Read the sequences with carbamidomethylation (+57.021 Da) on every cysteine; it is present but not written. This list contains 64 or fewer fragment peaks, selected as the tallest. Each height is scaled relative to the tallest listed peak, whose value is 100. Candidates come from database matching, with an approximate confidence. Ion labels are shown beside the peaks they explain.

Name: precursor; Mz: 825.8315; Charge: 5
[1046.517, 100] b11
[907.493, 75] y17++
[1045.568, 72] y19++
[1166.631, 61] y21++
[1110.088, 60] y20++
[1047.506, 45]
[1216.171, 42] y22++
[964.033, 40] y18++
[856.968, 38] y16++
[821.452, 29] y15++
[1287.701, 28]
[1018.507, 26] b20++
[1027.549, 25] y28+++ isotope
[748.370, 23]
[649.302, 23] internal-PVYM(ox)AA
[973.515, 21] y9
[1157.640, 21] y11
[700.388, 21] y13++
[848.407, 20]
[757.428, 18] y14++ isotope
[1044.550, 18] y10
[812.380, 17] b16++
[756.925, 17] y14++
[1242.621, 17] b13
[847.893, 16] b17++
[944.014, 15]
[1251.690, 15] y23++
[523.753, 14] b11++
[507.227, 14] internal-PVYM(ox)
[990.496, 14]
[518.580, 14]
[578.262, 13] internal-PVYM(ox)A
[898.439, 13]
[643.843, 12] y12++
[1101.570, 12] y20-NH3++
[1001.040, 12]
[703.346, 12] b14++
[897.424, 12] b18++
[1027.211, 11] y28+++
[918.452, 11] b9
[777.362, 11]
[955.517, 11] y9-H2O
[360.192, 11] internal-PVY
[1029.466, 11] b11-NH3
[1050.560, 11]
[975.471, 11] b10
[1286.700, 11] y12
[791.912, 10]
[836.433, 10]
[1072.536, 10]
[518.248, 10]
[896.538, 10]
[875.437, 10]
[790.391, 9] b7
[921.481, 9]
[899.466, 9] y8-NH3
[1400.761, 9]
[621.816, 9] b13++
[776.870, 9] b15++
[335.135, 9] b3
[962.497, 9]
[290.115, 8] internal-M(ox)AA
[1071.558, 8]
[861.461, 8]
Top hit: GNYAERVGAGAPVYM(ox)AAVLEYLTAEILELAGNAARDNKK
Confidence: confident
PTMs: oxidation on M15
Molecular formula: C181H290N50O58S
Intensity explained: 76%
Measured neutral mass: 4124.121 Da
Order taken from the database: G1-Y3, A4-V7, G8-A9, P12-V13, G31-K39

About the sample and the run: Source species: Homo sapiens. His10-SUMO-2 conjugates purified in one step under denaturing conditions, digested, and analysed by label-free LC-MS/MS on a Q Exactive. Sample details: strain: U2OS; treatment: hydroxyurea; time: 2 h; extract: His10-SUMO-2 conjugate purification (denaturing). Proteins were digested with trypsin. Peptide fragmentation: HCD.